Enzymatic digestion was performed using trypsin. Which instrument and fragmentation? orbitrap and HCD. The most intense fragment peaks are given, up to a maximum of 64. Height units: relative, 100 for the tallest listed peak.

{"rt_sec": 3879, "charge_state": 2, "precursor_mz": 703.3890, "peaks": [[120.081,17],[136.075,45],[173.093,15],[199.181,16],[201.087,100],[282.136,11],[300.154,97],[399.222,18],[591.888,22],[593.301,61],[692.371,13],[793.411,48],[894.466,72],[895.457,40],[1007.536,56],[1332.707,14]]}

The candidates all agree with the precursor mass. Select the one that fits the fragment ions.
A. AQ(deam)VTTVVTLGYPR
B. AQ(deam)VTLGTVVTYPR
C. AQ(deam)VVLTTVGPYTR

C fits best. Ion matches (b and y): 2 for A, 2 for B and 8 for C.

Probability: 0.98
Peak assignments: y_5 (593.301), y_6 (692.371), y_7 (793.411), y_8 (894.466), y_9 (1007.536), b_2 (201.087), b_3 (300.154), b_4 (399.222), a_2 (173.093), immonium Y (136.075)